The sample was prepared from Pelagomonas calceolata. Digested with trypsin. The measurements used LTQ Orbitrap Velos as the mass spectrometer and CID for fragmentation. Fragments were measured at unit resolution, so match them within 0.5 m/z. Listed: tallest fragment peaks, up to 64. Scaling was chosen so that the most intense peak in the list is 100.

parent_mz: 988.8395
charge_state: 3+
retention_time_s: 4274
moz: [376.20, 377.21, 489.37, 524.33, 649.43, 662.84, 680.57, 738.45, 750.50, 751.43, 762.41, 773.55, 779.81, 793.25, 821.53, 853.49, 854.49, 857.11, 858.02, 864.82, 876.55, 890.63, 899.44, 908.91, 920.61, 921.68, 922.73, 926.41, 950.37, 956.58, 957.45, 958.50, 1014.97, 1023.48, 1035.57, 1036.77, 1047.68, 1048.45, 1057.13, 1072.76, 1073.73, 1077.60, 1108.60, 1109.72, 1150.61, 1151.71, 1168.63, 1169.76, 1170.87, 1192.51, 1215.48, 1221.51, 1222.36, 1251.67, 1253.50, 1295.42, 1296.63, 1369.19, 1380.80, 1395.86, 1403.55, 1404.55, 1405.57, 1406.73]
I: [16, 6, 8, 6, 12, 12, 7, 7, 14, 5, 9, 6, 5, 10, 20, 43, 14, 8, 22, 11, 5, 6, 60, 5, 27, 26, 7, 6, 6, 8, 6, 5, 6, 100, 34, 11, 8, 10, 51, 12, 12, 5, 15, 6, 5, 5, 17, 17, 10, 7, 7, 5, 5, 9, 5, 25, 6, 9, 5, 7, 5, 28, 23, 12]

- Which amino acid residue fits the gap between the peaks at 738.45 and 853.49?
  Taking the difference yields 115.04, in agreement with aspartate (D), residue mass 115.03.

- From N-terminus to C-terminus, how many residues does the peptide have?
  21 residues.

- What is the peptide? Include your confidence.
  1. [TMT6plex]-FFTLDEADRFIETDDVATC[Carbamidomethyl]LK[TMT6plex] - 99%

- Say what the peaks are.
  b15^2+ at 1023.48 | b5 at 853.49 | y7 at 1035.57 | y6 at 920.61 | b20^2+ at 1295.42 | y5 at 821.53 | b8 at 1168.63 | y1 or y4^2+ at 376.20 | y4 at 750.50 | b5 M+1 at 854.49 | y3 at 649.43 | b16^2+ at 1072.76 | b9^2+ at 662.84 | y7 M+1 at 1036.77 | b11^2+ at 793.25 | y9 at 1251.67 | y14^2+ or b14-H2O^2+ at 956.58 | y16-H2O^2+ at 1047.68 | y2 at 489.37 | b4 at 738.45 | b2 at 524.33 | y10 at 1380.80 | y4 M+1 at 751.43

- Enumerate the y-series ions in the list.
  y2, y3, y4, y5, y6, y7, y9 and y10.

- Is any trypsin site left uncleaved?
  1, namely after R9.

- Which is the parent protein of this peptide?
  DEAD box protein 1 (PECAL_5P21770, A0A8J2X6A9), residues 368 to 388.